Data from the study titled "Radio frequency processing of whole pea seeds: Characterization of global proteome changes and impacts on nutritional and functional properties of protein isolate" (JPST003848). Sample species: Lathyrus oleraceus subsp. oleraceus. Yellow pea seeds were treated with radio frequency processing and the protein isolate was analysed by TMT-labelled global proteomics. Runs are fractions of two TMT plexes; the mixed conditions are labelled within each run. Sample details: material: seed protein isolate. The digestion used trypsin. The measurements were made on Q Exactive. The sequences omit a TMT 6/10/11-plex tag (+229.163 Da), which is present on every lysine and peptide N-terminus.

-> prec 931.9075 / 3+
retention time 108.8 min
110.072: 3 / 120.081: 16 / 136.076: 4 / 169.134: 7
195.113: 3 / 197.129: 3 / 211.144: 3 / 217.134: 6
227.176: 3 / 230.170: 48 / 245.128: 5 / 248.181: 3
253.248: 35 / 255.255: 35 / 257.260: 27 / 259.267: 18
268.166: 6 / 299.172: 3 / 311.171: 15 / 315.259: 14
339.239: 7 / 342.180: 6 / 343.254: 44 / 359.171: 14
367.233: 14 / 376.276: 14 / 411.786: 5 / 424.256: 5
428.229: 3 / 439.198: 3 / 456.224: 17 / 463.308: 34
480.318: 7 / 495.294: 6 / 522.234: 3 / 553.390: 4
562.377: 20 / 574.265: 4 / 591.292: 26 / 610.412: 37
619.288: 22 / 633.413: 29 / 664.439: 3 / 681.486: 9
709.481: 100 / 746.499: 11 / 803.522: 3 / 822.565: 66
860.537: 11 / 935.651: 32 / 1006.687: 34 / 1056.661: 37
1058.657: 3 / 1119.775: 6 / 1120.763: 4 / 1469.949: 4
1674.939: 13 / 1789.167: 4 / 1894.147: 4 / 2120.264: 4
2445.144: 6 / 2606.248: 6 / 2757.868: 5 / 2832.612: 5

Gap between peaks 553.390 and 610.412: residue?
The separation is 57.022, consistent with glycine (G) at residue mass 57.021.

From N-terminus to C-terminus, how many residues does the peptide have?
It contains 22 residues.

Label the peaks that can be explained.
[(376.276, "y1"), (463.308, "y2"), (562.377, "y3"), (633.413, "y4"), (746.499, "y5"), (860.537, "y6"), (1056.661, "y8"), (1674.939, "y13"), (343.254, "b1"), (553.390, "b3"), (610.412, "b4"), (709.481, "b5"), (822.565, "b6"), (935.651, "b7"), (1006.687, "b8"), (1119.775, "b9"), (315.259, "a1"), (681.486, "a5"), (169.134, "int. PV-CO"), (195.113, "int. PP"), (197.129, "int. PV"), (211.144, "int. PL"), (217.134, "int. PF-CO"), (227.176, "int. IL"), (245.128, "int. PF"), (268.166, "int. PLG"), (299.172, "int. NLA"), (311.171, "int. PVN"), (342.180, "int. PPF"), (359.171, "int. PFN"), (367.233, "int. PLGV"), (424.256, "int. PVNL"), (456.224, "int. PPFN"), (480.318, "int. PLGVI"), (495.294, "int. PVNLA"), (522.234, "int. PFNY"), (619.288, "int. PPFNY"), (120.081, "immonium F"), (136.076, "immonium Y"), (230.170, "intact tag")]

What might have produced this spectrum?
IPLGVILAIPPFNYPVNLAVSK (99%)

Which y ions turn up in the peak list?
y1, y2, y3, y4, y5, y6, y8 and y13.